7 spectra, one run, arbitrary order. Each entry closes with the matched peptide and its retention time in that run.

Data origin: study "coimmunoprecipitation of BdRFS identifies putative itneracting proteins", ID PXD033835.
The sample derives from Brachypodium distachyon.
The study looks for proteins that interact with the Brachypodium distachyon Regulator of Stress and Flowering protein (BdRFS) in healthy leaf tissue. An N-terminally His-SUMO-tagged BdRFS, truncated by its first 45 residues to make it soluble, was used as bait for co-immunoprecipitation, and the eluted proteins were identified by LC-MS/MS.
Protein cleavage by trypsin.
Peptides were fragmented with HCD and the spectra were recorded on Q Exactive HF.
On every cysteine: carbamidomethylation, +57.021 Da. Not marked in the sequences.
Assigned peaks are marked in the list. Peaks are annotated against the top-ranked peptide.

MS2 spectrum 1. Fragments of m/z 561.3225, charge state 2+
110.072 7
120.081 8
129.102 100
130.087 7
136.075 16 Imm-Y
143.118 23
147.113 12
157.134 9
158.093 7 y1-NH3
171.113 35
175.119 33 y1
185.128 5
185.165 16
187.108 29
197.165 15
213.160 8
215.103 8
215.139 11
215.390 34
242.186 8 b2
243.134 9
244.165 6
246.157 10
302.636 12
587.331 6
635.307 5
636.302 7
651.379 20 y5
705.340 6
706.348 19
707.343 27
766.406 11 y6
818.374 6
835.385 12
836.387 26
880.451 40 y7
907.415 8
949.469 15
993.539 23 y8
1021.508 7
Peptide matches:
* KLNDYLLSR - high
Retention time: 14.5 min

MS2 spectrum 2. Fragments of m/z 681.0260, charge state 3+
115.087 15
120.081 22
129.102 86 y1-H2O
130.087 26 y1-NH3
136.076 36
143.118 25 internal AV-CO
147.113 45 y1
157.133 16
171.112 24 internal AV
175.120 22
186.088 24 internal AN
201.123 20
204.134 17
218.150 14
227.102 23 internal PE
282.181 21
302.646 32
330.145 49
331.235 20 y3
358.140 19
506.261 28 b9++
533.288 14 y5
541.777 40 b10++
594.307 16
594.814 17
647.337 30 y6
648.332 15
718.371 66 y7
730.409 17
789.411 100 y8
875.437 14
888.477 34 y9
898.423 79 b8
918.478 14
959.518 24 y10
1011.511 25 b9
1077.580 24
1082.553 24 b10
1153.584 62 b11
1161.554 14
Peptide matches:
* SAERPELDLAAVAANSDAIK - high
Retention time: 22.2 min

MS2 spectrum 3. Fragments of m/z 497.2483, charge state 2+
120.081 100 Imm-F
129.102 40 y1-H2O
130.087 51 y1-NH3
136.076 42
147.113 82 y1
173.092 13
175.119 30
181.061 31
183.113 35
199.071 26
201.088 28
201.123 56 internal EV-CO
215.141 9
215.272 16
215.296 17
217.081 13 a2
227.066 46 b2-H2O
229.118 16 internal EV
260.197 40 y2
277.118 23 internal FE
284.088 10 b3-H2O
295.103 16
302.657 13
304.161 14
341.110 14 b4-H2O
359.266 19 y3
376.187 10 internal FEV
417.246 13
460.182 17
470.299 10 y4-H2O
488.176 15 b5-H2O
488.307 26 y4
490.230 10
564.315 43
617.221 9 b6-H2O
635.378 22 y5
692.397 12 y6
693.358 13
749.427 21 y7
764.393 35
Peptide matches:
* EDGGFEVIK - high
Retention time: 15.1 min

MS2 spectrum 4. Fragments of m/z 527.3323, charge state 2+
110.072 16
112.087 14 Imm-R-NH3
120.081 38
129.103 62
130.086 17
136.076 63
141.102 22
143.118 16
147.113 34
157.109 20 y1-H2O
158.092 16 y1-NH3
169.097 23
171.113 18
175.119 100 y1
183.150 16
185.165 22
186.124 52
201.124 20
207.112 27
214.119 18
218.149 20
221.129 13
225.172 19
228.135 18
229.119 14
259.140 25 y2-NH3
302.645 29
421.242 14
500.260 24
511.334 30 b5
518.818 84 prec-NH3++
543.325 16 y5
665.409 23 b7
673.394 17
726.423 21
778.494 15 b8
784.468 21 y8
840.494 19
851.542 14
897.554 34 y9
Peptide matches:
* RLGALPGLTR - high
Retention time: 15.1 min

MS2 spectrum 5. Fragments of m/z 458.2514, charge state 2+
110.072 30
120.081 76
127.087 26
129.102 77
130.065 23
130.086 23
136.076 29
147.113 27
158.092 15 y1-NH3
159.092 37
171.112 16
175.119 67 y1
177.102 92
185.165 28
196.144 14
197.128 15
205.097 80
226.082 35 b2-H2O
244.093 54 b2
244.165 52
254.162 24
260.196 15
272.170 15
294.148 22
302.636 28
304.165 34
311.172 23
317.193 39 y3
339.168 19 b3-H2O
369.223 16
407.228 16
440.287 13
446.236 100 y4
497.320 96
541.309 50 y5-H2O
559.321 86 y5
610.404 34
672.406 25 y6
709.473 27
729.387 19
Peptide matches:
* ENIIEAAR - high
Retention time: 9.6 min

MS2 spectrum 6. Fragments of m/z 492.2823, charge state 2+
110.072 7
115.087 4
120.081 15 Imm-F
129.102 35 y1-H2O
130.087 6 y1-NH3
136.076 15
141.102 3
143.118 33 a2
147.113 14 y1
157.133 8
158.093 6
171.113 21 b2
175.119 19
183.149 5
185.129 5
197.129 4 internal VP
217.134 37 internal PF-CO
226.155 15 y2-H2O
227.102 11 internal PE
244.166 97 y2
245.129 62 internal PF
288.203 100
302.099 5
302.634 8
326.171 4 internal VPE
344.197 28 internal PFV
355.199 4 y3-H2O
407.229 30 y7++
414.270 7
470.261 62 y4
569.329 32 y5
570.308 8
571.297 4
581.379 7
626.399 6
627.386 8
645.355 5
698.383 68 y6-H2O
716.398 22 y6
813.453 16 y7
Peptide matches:
* VAPFVPEPK - high
Retention time: 15.6 min

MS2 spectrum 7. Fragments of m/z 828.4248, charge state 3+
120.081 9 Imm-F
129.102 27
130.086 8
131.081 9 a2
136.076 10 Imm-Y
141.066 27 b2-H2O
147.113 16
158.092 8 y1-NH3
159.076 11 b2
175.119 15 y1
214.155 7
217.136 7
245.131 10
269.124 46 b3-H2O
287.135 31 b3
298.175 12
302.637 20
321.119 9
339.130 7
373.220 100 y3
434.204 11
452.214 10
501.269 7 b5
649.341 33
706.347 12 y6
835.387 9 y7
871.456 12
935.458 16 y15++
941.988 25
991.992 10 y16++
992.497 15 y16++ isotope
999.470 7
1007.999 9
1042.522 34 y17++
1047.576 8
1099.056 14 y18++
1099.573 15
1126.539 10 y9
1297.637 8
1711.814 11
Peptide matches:
* GTQITLFLRPDDKYEFADPTR - high
Retention time: 24.2 min